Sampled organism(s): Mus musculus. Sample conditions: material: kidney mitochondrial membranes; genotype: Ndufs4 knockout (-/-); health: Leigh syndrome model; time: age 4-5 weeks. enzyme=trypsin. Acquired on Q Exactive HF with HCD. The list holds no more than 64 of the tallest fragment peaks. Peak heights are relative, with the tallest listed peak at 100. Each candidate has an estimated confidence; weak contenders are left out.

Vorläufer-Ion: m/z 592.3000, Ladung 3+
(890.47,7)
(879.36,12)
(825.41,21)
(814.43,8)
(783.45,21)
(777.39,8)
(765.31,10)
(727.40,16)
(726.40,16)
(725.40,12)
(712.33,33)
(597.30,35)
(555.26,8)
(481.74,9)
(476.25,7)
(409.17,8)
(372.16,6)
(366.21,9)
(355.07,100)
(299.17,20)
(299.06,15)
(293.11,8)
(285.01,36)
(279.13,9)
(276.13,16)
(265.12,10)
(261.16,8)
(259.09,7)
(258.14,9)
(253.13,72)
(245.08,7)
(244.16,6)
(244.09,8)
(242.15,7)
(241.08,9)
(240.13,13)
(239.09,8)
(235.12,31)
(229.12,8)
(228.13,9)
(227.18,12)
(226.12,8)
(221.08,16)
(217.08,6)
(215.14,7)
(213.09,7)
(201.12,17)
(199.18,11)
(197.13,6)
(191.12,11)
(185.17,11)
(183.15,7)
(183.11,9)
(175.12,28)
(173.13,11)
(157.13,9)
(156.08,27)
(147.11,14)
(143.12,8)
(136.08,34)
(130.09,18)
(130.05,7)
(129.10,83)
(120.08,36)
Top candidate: RYEDSNNLGTSHLLR 60%
Neutral mass: 1773.878 Da
Marked peaks:
| m/z | ion |
|---|---|
| 136.08 | Y immonium |
| 175.12 | y1 |
| 261.16 | y4-NH3++ |
| 765.31 | b6 |
| 783.45 | y7 |
| 879.36 | b7 |